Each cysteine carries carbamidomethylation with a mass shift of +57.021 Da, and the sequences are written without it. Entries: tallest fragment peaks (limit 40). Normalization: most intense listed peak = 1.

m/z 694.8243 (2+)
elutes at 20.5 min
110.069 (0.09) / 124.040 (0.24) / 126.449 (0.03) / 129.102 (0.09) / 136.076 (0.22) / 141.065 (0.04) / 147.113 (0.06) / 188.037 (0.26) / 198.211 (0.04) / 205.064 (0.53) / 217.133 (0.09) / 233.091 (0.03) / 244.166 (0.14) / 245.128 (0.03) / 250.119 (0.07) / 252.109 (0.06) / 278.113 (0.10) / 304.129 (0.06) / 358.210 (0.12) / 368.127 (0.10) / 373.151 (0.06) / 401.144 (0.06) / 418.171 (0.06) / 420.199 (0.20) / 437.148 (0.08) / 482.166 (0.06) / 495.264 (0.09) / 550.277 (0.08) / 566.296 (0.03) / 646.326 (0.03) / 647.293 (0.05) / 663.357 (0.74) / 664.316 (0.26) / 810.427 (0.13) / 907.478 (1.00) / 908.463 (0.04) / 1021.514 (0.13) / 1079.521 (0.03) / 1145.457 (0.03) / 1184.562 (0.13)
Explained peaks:
mz,ion
147.11,y1 +K
244.17,y2 +P
358.21,y3 +N
495.26,y4 +H
566.30,y5 +A
663.36,y6 +P
810.43,y7 +F
907.48,y8 +P
1021.51,y9 +N
205.06,b2 +GM(+15.99)
368.13,b3 +Y
482.17,b4 +N
129.10,y1-18
646.33,y6-17
141.07,b2-64
304.13,b3-64
418.17,b4-64
217.13,int PF-28
245.13,int PF
250.12,int YN-28
252.11,int HN
278.11,int YN
420.20,int PAHN
550.28,int PFPAH
664.32,int PFPAHN
110.07,imm. H
136.08,imm. Y
Best candidate: GM(+15.99)YNPFPAHNPK
Conf.: 99%
Modifications: oxidation on M2
Molecular formula: C63H89N17O17S
Monoisotopic mass: 1387.6343 Da
Mass error: -0.2 ppm
Bond coverage: 10 of 11
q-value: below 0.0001
Source protein: threonine--tRNA ligase (SMACR_03505, A0A8S8ZFC1)
Observed mass: 1387.634 Da
Order not shown by the fragments: G1-M2

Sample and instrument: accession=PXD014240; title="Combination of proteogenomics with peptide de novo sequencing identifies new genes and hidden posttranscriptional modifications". Species of origin: Sordaria macrospora. Recorded for this sample: strain: R19027 (wild type); genotype: wild type; genome: PRJNA391581; material: mycelium; time: 7 days; medium: BMM liquid medium; method: trypsin digestion, pH 8. Digestion was done with trypsin.